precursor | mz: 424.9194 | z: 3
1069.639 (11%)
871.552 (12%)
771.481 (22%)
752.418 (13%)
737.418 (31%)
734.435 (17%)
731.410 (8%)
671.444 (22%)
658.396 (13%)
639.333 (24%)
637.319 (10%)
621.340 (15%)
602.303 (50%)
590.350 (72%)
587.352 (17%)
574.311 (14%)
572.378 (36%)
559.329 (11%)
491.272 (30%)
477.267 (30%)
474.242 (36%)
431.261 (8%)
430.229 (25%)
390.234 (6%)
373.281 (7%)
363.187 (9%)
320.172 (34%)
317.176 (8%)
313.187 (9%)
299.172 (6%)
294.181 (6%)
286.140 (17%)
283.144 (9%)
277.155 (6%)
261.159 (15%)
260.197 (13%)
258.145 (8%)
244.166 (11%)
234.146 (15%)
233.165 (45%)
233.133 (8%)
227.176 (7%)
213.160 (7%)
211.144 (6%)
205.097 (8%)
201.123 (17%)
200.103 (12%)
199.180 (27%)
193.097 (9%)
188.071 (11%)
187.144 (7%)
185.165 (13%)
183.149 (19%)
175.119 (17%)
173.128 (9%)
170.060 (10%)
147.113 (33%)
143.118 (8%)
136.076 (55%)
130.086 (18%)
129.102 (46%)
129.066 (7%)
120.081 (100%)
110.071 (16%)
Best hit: RYPGQVAQLLK
Estimated confidence: 0.99
Elemental formula: C58H97N17O15; Precursor mass error: +1.1 ppm; Matched intensity: 32%; Cleavages seen: 7 of 10; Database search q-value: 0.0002; Neutral mass: 1271.736 Da
Explained peaks:
1069.639 (11%) <?>
871.552 (12%) <?>
771.481 (22%) <?>
752.418 (13%) <?>
737.418 (31%) <?>
734.435 (17%) <?>
731.410 (8%) <?>
671.444 (22%) <y6>
658.396 (13%) <?>
639.333 (24%) <?>
637.319 (10%) <?>
621.340 (15%) <?>
602.303 (50%) <b5>
590.350 (72%) <?>
587.352 (17%) <?>
574.311 (14%) <a5>
572.378 (36%) <y5>
559.329 (11%) <?>
491.272 (30%) <?>
477.267 (30%) <?>
474.242 (36%) <b4>
431.261 (8%) <?>
430.229 (25%) <?>
390.234 (6%) <?>
373.281 (7%) <y3>
363.187 (9%) <?>
320.172 (34%) <b2>
317.176 (8%) <?>
313.187 (9%) <AQL internal>
299.172 (6%) <QVA internal>
294.181 (6%) <?>
286.140 (17%) <?>
283.144 (9%) <?>
277.155 (6%) <?>
261.159 (15%) <?>
260.197 (13%) <y2>
258.145 (8%) <?>
244.166 (11%) <?>
234.146 (15%) <?>
233.165 (45%) <?>
233.133 (8%) <?>
227.176 (7%) <?>
213.160 (7%) <?>
211.144 (6%) <?>
205.097 (8%) <?>
201.123 (17%) <?>
200.103 (12%) <?>
199.180 (27%) <?>
193.097 (9%) <?>
188.071 (11%) <?>
187.144 (7%) <y3^2+>
185.165 (13%) <?>
183.149 (19%) <?>
175.119 (17%) <?>
173.128 (9%) <?>
170.060 (10%) <?>
147.113 (33%) <y1>
143.118 (8%) <?>
136.076 (55%) <Imm-Y>
130.086 (18%) <y1-17>
129.102 (46%) <y1-18>
129.066 (7%) <?>
120.081 (100%) <?>
110.071 (16%) <?>

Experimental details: The proteins had been digested by trypsin. Tandem mass spectra were obtained on Orbitrap Exploris 480.